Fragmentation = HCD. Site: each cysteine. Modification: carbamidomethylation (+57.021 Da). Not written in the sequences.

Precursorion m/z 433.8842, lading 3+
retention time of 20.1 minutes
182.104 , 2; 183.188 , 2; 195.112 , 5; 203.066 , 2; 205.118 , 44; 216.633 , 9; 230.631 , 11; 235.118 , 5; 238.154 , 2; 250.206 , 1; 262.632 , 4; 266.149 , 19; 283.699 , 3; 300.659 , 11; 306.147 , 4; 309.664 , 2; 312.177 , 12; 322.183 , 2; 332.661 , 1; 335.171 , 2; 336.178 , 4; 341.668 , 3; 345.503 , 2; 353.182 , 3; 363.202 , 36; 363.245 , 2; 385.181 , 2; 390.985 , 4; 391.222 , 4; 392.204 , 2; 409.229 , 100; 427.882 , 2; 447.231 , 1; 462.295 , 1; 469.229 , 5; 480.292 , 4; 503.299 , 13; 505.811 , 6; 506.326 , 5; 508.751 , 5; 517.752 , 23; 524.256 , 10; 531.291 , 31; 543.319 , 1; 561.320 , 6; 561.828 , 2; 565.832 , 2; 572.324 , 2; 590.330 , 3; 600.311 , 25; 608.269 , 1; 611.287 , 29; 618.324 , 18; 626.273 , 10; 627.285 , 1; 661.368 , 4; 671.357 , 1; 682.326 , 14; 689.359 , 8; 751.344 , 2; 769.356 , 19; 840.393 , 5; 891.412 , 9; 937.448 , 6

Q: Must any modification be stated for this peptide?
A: No, none.

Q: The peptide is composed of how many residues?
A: 13 residues.

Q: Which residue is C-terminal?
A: R = arginine.

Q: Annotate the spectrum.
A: 312.177 [y2], 409.229 [y3], 205.118 [y3^2+], 524.256 [y4], 262.632 [y4^2+], 611.287 [y5], 306.147 [y5^2+], 682.326 [y6], 341.668 [y6^2+], 769.356 [y7], 385.181 [y7^2+], 840.393 [y8], 937.448 [y9], 469.229 [y9^2+], 517.752 [y10^2+], 345.503 [y10^3+], 195.112 [b2], 266.149 [b3], 363.202 [b4], 531.291 [b6], 618.324 [b7], 689.359 [b8], 891.412 [b10], 391.222 [y3-18], 392.204 [y3-17], 332.661 [y6-18^2+], 751.344 [y7-18], 508.751 [y10-18^2+], 600.311 [b7-18], 238.154 [a3], 503.299 [a6], 590.330 [a7], 661.368 [a8], 427.882 [precursor-18^3+], 203.066 [SD internal], 235.118 [PH internal], 353.182 [PPAS internal]

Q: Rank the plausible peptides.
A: PPAPPASASDPHR
Probability: 99%
Competing matches: none close